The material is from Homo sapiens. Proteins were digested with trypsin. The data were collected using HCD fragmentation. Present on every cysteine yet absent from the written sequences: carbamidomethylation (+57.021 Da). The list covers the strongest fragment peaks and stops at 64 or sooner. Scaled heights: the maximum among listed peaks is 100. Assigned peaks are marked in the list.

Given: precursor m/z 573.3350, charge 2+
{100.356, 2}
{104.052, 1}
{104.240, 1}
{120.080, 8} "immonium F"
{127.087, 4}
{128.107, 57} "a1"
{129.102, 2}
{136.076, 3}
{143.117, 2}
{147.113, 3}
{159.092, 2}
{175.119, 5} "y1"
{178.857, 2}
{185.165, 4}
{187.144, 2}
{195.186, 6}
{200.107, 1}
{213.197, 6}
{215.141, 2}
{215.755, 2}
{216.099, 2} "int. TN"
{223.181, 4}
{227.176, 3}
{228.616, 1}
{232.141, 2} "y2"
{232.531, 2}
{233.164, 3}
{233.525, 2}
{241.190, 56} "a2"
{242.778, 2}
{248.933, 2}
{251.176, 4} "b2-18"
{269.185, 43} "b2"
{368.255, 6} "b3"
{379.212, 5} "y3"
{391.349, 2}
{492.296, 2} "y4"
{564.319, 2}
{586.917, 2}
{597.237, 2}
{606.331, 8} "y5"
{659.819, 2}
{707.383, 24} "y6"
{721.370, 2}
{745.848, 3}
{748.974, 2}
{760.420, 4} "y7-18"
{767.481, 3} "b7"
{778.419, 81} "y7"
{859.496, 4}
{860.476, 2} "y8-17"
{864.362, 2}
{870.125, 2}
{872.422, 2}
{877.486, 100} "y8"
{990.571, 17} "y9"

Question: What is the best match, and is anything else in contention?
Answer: [+42.0106]-ILVATNLFGR - 0.99

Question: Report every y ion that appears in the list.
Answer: y1, y2, y3, y4, y5, y6, y7, y8 and y9.

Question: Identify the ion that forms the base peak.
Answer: m/z 877.486 represents y8, namely the last 8 residues (VATNLFGR), charge 1+.